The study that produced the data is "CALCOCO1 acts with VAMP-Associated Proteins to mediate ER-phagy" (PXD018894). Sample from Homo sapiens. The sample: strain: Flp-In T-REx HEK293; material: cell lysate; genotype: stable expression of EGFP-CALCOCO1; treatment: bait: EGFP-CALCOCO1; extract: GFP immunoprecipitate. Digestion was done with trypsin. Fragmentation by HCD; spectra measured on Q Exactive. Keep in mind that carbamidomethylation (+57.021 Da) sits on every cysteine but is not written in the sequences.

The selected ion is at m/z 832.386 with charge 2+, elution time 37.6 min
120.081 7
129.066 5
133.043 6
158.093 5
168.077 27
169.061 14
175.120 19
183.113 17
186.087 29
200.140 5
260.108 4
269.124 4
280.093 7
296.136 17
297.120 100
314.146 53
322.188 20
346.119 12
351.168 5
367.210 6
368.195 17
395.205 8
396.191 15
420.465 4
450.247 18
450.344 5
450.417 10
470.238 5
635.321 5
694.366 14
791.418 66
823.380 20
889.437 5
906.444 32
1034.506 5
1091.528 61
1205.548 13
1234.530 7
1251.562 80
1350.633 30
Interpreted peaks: 175.120: y1 | 322.188: y2 | 450.247: y3 | 694.366: y5 | 791.418: y6 | 906.444: y7 | 1034.506: y8 | 1091.528: y9 | 1251.562: y10 | 1350.633: y11 | 186.087: b2 | 314.146: b3 | 1234.530: y10-NH3 | 168.077: b2-H2O | 169.061: b2-NH3 | 296.136: b3-H2O | 297.120: b3-NH3 | 395.205: b4-H2O | 396.191: b4-NH3 | 158.093: a2 | 823.380: precursor-H2O(2+) | 260.108: internal VC | 346.119: internal CGQ | 470.238: internal PPFQ | 120.081: immonium F | 133.043: immonium C(cam)
ID: QGQVCGQS[+27.9949]PPFQFR (high, 90%)
Modifications: formylation on S8
Elemental formula: C72H106N22O22S
Calculated monoisotopic mass: 1662.7573 Da
Backbone bonds with an ion: 11 of 13
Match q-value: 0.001
Organism: Homo sapiens
Precursor neutral mass: 1662.757 Da